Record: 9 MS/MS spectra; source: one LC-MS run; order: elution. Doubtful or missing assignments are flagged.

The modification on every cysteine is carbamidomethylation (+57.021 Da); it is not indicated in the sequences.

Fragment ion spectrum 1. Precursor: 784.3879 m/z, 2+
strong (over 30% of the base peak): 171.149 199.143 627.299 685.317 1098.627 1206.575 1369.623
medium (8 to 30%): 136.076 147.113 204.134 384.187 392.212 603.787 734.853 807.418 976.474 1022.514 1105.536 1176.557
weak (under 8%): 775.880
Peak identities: 147.113 -> y1 +K, 204.134 -> y2 +G, 392.212 -> y4 +TS, 976.474 -> y10, 1206.575 -> y12 +TE, 603.787 -> y12^2+, 1369.623 -> y13 +Y, 685.317 -> y13^2+, 734.853 -> y14^2+ +V, 199.143 -> b2 +VV, 1176.557 -> b11, 171.149 -> a2, 775.880 -> parent-NH3^2+, 136.076 -> Imm-Y
Candidate: VVYTENAARGDTSGK [firm, 99%]
Organism: Pseudomonas putida

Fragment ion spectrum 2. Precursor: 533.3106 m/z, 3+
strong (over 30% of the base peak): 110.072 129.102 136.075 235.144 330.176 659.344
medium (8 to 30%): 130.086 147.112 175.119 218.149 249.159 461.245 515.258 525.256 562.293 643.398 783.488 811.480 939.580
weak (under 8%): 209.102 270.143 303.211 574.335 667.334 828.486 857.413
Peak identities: 175.119 -> y1 +R, 461.245 -> y5, 562.293 -> y6 +T, 659.344 -> y7 +P, 330.176 -> y7^2+, 643.398 -> b5, 811.480 -> b7 +PA, 939.580 -> b8 +K, 574.335 -> y12-H2O^2+, 249.159 -> a2, 783.488 -> a7, 270.143 -> int(PTA), 136.075 -> Imm-Y
Candidate: YLRPLPAKPTAASGR [good, 90%]
Organism: Pseudomonas putida

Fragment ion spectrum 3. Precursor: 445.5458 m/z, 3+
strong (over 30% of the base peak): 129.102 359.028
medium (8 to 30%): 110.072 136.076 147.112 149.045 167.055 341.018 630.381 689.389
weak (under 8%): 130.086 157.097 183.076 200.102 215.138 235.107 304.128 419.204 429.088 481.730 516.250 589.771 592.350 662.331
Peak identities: 147.112 -> y1 +K, 662.331 -> y6, 481.730 -> y8^2+ +YH, 589.771 -> y10^2+ +TD, 157.097 -> b2 +GV, 130.086 -> y1-NH3, 129.102 -> a2, 110.072 -> Imm-H, 136.076 -> Imm-Y
Candidate: GVTDYHSLDAEK [good, 90%]
Organism: Pseudomonas putida

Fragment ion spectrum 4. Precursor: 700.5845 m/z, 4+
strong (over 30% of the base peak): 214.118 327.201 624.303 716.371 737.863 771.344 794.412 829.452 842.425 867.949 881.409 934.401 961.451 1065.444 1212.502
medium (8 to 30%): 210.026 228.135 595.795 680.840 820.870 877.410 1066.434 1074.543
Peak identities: 842.425 -> y8, 595.795 -> y11^2+ +PNH, 624.303 -> y12^2+ +G, 680.840 -> y13^2+ +L, 737.863 -> y14^2+ +N, 794.412 -> y15^2+ +L, 867.949 -> y16^2+ +F, 771.344 -> b7, 934.401 -> b8 +Y, 1065.444 -> b9 +M, 1212.502 -> b10 +F, 228.135 -> int(LN)
Candidate: RQGANEDYMFLNLGPNHPSAHGAFR [good, 90%]
Organism: Pseudomonas putida

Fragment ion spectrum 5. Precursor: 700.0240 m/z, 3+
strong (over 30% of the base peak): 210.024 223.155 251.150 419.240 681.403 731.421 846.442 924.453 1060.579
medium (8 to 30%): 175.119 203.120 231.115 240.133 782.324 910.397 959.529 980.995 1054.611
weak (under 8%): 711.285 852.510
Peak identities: 175.119 -> y1 +R, 419.240 -> y3 +PF, 731.421 -> y6 +QAL, 846.442 -> y7 +D, 959.529 -> y8 +L, 1060.579 -> y9 +T, 924.453 -> y16^2+, 980.995 -> y17^2+ +L, 251.150 -> b2 +HL, 711.285 -> b6, 782.324 -> b7 +A, 910.397 -> b8 +Q, 223.155 -> a2
Candidate: HLSEDEAQKTLDQALPFR [firm, 99%]
Organism: Pseudomonas putida

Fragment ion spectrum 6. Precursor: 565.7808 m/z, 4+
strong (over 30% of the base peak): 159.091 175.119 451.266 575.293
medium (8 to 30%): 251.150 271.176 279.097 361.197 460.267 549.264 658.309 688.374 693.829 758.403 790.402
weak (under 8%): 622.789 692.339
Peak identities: 175.119 -> y1 +R, 361.197 -> y2 +W, 460.267 -> y3 +V, 575.293 -> y4 +D, 688.374 -> y5 +I, 251.150 -> b2 +LH, 622.789 -> b10^2+, 658.309 -> b11^2+ +A, 693.829 -> b12^2+ +A, 159.091 -> Imm-W
Candidate: LHEQVWAEHNAAWIDVWR [firm, 99%]
Organism: Pseudomonas putida

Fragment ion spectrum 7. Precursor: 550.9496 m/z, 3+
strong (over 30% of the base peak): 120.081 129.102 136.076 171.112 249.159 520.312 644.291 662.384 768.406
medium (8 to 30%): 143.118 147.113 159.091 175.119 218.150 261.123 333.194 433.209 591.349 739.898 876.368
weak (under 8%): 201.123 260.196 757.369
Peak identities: 147.113 -> y1 +K, 260.196 -> y2 +I, 520.312 -> y4 +PY, 591.349 -> y5 +A, 662.384 -> y6 +A, 171.112 -> b2 +LG, 433.209 -> b4 +FD, 876.368 -> b8, 129.102 -> y1-H2O, 143.118 -> a2, 261.123 -> int(PY), 120.081 -> Imm-F, 136.076 -> Imm-Y
Candidate: LGFDVNDDIAAPYIK [firm, 99%]
Organism: Pseudomonas putida

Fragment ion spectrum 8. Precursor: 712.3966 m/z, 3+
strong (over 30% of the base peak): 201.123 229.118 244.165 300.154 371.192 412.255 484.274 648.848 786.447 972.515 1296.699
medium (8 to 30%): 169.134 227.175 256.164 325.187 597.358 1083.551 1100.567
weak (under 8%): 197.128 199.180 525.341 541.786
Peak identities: 244.165 -> y2 +PK, 412.255 -> y4 +PA, 525.341 -> y5 +L, 786.447 -> y8 +GGF, 972.515 -> y10 +GE, 1100.567 -> y11 +Q, 1296.699 -> y13 +PV, 648.848 -> y13^2+, 229.118 -> b2 +DI, 300.154 -> b3 +A, 371.192 -> b4 +A, 484.274 -> b5 +I, 597.358 -> b6 +I, 1083.551 -> y11-NH3, 541.786 -> y11-H2O^2+, 201.123 -> a2, 169.134 -> int(PV-CO), 197.128 -> int(PV), 199.180 -> int(II-CO), 227.175 -> int(II), 256.164 -> int(IAA), 325.187 -> int(PVQ)
Candidate: DIAAIILEPVQGEGGFLPAPK [tentative, 50%]; DIAAIIIEPVQGEGGFLPAPK [tentative, 50%]

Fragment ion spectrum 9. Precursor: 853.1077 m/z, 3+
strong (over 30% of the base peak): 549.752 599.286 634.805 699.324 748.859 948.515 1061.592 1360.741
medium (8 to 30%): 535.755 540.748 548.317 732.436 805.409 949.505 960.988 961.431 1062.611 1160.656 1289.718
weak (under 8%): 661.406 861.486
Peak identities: 548.317 -> y4, 661.406 -> y5 +L, 732.436 -> y6 +A, 861.486 -> y7 +E, 948.515 -> y8 +S, 1061.592 -> y9 +L, 1160.656 -> y10 +V, 1289.718 -> y11 +E, 1360.741 -> y12 +A, 961.431 -> b9, 549.752 -> b10^2+ +H, 599.286 -> b11^2+ +V, 634.805 -> b12^2+ +A, 699.324 -> b13^2+ +E, 748.859 -> b14^2+ +V, 805.409 -> b15^2+ +L, 540.748 -> b10-H2O^2+
Candidate: MTLDRDAASHVAEVLSEALPYIR [firm, 99%]
Organism: Pseudomonas putida

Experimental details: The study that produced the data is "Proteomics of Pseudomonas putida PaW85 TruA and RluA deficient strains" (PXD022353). The biological material was derived from Pseudomonas putida KT2440. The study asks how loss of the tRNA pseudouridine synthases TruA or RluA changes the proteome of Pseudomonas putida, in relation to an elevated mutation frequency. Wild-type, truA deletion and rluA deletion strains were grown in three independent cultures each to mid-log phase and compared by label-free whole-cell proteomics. Sample details: strain: PaW85 (KT2440 isogenic); material: whole cells; genotype: truA deletion; medium: M9 glucose + casamino acids; time: mid-log phase. Proteins were digested with trypsin. Measurements were performed with LTQ Orbitrap XL as the instrument.